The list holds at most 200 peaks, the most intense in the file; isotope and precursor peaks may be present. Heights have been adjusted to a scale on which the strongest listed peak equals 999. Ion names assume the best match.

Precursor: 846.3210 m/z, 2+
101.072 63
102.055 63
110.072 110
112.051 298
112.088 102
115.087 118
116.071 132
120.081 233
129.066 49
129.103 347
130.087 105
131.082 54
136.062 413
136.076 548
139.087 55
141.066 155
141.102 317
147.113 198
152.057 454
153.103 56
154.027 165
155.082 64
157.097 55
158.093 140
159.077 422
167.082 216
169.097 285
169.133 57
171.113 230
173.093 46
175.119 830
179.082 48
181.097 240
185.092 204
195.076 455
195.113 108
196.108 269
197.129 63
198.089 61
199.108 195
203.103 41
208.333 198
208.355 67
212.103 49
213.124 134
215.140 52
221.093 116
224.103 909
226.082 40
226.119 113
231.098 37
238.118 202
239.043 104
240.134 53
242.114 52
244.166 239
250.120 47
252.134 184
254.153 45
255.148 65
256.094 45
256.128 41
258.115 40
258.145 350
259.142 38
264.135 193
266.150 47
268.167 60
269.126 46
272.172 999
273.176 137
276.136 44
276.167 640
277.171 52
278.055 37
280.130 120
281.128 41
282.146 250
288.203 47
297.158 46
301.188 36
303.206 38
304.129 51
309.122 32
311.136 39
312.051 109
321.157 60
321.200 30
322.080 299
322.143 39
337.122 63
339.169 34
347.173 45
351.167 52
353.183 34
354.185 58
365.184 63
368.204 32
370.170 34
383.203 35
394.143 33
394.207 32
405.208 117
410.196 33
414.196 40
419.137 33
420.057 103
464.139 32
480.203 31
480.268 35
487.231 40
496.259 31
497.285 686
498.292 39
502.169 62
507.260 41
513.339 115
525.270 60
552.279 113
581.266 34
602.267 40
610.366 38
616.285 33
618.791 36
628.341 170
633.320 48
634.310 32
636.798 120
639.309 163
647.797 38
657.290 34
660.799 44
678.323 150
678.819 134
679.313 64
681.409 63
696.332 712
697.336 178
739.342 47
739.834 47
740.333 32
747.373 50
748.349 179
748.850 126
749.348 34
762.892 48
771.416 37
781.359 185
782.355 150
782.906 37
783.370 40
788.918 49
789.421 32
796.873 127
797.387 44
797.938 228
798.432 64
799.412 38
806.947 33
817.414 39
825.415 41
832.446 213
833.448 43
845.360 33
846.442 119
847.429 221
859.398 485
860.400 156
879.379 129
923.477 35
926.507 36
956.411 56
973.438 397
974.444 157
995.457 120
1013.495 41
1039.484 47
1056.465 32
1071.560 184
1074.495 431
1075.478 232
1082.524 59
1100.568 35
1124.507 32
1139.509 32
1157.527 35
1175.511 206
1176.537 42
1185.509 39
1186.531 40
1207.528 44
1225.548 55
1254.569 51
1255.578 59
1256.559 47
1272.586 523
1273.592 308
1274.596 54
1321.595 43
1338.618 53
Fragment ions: 175.119 (y1) | 276.167 (y2) | 405.208 (y3) | 552.279 (y4) | 639.309 (y5) | 696.332 (y6) | 859.398 (y7) | 973.438 (y8) | 1074.495 (y9) | 1272.586 (y11) | 636.798 (y11²⁺) | 239.043 (b2) | 420.057 (b3) | 158.093 (y1-NH3) | 259.142 (y2-NH3) | 678.323 (y6-H2O) | 956.411 (y8-NH3) | 1157.527 (y10-H2O) | 1254.569 (y11-H2O) | 141.066 (b2-H3PO4) | 322.080 (b3-H3PO4) | 419.137 (b4-H3PO4) | 414.196 (PTTN internal) | 102.055 (imm E) | 112.088 (imm R-NH3) | 120.081 (imm F) | 136.076 (imm Y) | 277.171 (y2 13C) | 697.336 (y6 13C) | 860.400 (y7 13C) | 974.444 (y8 13C) | 1255.578 (y11-H2O 13C) | 1273.592 (y11 13C) | 1274.596 (y11 13C2)
Peptide candidates:
1) S(ph)AT(ph)PTTNYGSFETR: near certain, 99%
Molecular formula: C65H100N18O31P2 | Calculated monoisotopic mass: 1690.6277 Da | Share of listed intensity explained: 30% | Protein match: Transmembrane domain transporter (NCU03783, Q1K7A0) | Protein positions: 137-150 | Species: Neurospora crassa

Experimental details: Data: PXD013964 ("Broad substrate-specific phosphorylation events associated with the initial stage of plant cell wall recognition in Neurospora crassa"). Organism(s): Neurospora crassa. Experimental condition: strain: FGSC 2489; genotype: wild type; medium: Vogel's salts, pre-grown on 2% sucrose; treatment: D-galacturonic acid + L-rhamnose; dose: 1 mM each; time: 2 minute; extract: IMAC phosphopeptide enrichment. The peptides result from digestion with trypsin. The instrument was Q Exactive.